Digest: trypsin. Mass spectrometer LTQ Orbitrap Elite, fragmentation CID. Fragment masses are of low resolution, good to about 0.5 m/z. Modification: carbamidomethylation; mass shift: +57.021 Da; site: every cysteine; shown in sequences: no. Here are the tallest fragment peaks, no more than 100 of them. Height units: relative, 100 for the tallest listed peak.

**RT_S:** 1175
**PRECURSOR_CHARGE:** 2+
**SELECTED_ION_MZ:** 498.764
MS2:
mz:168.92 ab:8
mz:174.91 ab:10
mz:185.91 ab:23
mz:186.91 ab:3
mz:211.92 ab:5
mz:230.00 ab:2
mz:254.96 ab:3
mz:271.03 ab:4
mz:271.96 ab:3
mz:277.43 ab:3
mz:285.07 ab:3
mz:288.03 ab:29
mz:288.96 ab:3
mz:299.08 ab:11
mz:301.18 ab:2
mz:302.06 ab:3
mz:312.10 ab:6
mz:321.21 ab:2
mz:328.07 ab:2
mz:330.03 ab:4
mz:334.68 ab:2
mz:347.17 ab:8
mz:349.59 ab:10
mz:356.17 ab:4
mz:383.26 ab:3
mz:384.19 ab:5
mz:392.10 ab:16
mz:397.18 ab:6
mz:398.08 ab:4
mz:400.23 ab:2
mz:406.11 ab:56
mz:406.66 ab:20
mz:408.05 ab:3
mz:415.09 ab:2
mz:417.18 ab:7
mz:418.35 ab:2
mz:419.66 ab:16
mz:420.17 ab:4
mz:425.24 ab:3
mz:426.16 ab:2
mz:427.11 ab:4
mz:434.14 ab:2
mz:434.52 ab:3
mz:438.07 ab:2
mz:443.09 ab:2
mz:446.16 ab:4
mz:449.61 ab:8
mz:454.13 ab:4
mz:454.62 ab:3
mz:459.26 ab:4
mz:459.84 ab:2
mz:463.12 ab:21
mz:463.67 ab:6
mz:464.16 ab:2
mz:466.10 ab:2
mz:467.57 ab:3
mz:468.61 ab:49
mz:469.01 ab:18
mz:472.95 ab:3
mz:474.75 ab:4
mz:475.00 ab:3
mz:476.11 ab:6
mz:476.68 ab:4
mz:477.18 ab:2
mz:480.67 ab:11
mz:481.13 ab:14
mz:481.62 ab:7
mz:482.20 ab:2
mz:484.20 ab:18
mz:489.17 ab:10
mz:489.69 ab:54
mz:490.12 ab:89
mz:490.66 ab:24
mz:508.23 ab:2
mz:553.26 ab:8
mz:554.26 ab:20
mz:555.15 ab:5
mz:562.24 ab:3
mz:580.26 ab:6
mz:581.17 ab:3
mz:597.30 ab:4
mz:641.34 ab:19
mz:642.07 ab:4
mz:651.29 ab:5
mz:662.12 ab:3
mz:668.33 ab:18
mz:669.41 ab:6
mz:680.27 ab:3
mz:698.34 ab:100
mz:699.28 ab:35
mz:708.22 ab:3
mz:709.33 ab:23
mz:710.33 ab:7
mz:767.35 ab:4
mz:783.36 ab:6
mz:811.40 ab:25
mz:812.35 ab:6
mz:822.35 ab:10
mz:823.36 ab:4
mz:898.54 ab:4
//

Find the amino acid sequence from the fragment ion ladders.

Precursor neutral mass is 995.513 Da (m/z 498.764, charge state 2+).

y series, C-terminal residue first, counted from water plus a proton (19.018):
y2 288.03: +269.01 = tentatively L/I + R, order unknown
y3 417.18: +129.15 = E
y4 554.26: +137.08 = H
y5 641.34: +87.08 = S
y6 698.34: +57.00 = G
y7 811.40: +113.06 = L/I
Last y ion to MH+: 185.12 = tentatively A + N, or G + K/Q, order unknown

b ions: N-terminus first, starting mass one proton (1.007):
b2 185.91: +184.90 = tentatively A + N, or G + K/Q, order unknown
b3 299.08: +113.17 = L/I
b4 356.17: +57.09 = G
b5 443.09: +86.92 = S
b6 580.26: +137.17 = H
b7 709.33: +129.07 = E
b8 822.35: +113.02 = L/I
Remaining mass between the last b ion and MH+ - H2O: 156.16 = R

Sequence with mass gaps: [184.90 Da]LGSHELR. Each L may be isoleucine.

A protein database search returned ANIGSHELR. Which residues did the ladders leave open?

184.90 = AN (calculated 185.080)
Peptide mass: 995.515 Da (calculated).

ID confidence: 0.99
Assignments: 185.91 is b_2, 288.03 is y_2, 299.08 is b_3, 349.59 is y_6++, 356.17 is b_4, 406.11 is y_7++, 417.18 is y_3, 418.35 is y_3 isotope, 425.24 is b_5-H2O, 443.09 is b_5, 463.12 is y_8++, 490.12 is parent-H2O++, 554.26 is y_4, 555.15 is y_4 isotope, 562.24 is b_6-H2O, 580.26 is b_6, 641.34 is y_5, 680.27 is y_6-H2O, 698.34 is y_6, 699.28 is y_6 isotope, 709.33 is b_7, 710.33 is b_7 isotope, 811.40 is y_7, 812.35 is y_7 isotope, 822.35 is b_8, 823.36 is b_8 isotope